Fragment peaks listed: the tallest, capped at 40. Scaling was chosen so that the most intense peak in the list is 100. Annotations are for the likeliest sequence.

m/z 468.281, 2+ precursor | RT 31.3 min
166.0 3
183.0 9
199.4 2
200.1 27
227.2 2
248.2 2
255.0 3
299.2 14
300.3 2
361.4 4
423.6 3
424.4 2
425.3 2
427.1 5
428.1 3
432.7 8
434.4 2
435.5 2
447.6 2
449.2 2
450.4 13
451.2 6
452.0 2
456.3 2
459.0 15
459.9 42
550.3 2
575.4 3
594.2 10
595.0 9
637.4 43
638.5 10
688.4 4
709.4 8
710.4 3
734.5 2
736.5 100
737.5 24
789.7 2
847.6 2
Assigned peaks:
183.0  b2-NH3
200.1  b2
248.2  y2
299.2  b3
361.4  y3
434.4  a4
459.0  p-H2O^2
575.4  b5
637.4  y5
638.5  y5 M+1
688.4  b6
736.5  y6
737.5  y6 M+1
Sequence: AQVYILTK [99%]
Molecular formula: C44H74N10O12
Calculated mass: 934.5488 Da
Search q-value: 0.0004
Residues the ladder does not order: A1-Q2, Y4-I5, T7-K8

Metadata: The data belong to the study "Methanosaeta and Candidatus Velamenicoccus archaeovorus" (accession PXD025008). Sample conditions: run type: fraction series; organism: Methanosaeta and Candidatus Velamenicoccus archaeovorus (enrichment culture); material: cells; medium: methanogenic medium with limonene as carbon source; fraction: gel slice 01. Enzyme used for proteolysis: trypsin. Acquisition details: instrument LTQ Orbitrap Velos, fragmentation CID. Fragment tolerance: 0.5 m/z.